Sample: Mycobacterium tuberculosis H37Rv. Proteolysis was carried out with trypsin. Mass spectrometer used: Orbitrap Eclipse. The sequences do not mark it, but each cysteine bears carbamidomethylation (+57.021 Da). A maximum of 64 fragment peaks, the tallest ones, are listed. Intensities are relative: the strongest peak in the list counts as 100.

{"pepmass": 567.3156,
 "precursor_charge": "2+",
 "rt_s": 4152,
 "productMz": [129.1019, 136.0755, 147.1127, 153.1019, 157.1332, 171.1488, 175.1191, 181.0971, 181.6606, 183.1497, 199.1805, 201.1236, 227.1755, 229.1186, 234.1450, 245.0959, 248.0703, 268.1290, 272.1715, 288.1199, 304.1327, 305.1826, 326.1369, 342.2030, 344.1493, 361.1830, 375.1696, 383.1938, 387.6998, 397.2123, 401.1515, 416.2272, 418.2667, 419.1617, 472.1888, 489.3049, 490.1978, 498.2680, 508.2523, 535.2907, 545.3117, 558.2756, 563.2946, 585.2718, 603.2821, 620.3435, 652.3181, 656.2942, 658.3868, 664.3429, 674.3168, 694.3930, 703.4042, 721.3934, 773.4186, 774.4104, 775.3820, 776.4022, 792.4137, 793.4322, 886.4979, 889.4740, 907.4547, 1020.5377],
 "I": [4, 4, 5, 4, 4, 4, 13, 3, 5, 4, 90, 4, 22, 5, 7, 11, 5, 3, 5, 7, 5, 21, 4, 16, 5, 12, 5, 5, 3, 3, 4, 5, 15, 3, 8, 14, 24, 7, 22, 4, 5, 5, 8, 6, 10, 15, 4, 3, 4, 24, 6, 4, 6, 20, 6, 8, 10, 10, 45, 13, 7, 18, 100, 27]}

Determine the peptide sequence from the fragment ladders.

The 2+ precursor ion, m/z 567.3156, has neutral mass 1132.617 Da.

The y series is read from the C-terminus and starts from water plus a proton (19.018):
y1 147.1127: +128.0949 = K
y2 234.1450: +87.0323 = S
y3 305.1826: +71.0376 = A
y4 418.2667: +113.0841 = L/I
y5 489.3049: +71.0382 = A
y6 620.3435: +131.0386 = M
y7 721.3934: +101.0499 = T
y(n) 907.4547: +186.0613 = possibly W, or A + D, or E + G (order not shown)
y(n) 1020.5377: +113.0830 = L/I
The last y ion falls 113.09 short of MH+, which corresponds to L/I

Take a proton (1.007) as the start and read the b series from the N-terminus:
b2 227.1755: +226.1682 = tentatively L/I + L/I
b3 342.2030: +115.0275 = D

The complement of y 721.3934 lies 71.03 from b 342.2030: A

Match = ILDATMAIASK, mass (calc.) = 1132.616 Da. Note that the steps do not separate L from I.

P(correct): 99%
Peak identities: 129.10 -> y1-H2O+, 147.11 -> y1+, 199.18 -> a2+, 201.12 -> internal LD-CO, 227.18 -> b2+, 229.12 -> internal LD, 234.15 -> y2+, 288.12 -> internal DAT, 304.13 -> internal ATM, 305.18 -> y3+, 342.20 -> b3+, 375.17 -> internal ATMA, 418.27 -> y4+, 419.16 -> internal DATM, 489.30 -> y5+, 620.34 -> y6+, 721.39 -> y7+, 774.41 -> y8-H2O+, 907.45 -> y9+, 1020.54 -> y10+